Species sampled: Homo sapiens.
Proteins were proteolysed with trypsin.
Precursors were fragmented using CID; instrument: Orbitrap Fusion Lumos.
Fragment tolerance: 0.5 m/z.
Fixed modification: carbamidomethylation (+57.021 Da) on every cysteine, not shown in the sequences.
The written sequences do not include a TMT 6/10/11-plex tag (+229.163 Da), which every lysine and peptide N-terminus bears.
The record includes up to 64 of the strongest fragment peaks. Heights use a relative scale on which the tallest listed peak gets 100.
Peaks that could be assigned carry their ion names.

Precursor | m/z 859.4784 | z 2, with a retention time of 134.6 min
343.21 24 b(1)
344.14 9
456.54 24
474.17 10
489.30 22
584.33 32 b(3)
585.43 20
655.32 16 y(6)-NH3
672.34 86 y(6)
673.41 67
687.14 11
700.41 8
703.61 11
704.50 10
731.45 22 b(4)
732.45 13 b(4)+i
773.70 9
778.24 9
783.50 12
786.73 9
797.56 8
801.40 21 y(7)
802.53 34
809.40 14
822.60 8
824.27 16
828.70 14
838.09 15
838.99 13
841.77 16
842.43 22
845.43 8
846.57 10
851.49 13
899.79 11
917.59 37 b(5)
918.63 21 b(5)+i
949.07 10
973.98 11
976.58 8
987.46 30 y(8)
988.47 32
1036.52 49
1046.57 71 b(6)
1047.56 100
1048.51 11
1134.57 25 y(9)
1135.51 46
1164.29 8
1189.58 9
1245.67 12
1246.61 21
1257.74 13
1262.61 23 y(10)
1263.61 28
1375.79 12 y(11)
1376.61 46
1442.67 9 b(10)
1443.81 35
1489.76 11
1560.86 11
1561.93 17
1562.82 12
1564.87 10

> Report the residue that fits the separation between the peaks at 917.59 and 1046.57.
The residue mass of glutamate (E) is 129.04, which matches the gap of 128.98.

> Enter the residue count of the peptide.
A total of 12 residues.

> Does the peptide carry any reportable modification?
No, none to report.

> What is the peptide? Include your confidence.
LLQFWEPLGETR (99%)

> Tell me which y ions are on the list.
y6, y7, y8, y9, y10 and y11.

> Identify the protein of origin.
Xylosyltransferase 2 (XYLT2, Q9H1B5), residues 731 to 742.

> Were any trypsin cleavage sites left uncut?
No missed cleavages.